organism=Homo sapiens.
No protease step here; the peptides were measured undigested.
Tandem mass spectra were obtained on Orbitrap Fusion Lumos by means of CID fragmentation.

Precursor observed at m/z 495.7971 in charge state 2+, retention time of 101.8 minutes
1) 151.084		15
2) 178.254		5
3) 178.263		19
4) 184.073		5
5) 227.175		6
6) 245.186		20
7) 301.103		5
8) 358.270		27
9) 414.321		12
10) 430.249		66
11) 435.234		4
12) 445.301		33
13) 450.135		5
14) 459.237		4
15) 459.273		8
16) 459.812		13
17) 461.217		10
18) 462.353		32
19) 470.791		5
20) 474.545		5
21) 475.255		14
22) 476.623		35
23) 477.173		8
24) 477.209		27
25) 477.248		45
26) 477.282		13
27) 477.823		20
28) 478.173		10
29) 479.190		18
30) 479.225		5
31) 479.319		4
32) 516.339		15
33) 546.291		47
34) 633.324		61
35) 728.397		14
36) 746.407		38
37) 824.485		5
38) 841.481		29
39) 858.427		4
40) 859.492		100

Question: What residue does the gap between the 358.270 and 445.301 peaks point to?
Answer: The residue matching the gap of 87.031 is serine (S), residue mass 87.032.

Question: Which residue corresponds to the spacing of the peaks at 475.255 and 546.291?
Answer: Spacing 71.036 -> alanine (A), residue mass 71.037.

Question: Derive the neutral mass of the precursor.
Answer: Multiplying (m/z − 1.00728) by 2 gives a neutral mass of 989.580 Da.

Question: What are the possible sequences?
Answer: {"IFDVASIIL": "confident"}

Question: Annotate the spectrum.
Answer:
mz,ion
859.49,b8
633.32,b6
546.29,b5
746.41,b7
445.30,y4
841.48,b8-H2O
358.27,y3
245.19,y2
516.34,y5
475.26,b4
728.40,b7-H2O
227.18,y2-H2O

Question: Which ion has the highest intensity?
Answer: The peak at m/z 859.492 belongs to b8, i.e. the first 8 residues (IFDVASII), charge 1+.

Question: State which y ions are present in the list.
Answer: y2, y3, y4 and y5.

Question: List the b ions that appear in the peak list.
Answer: b4, b5, b6, b7 and b8.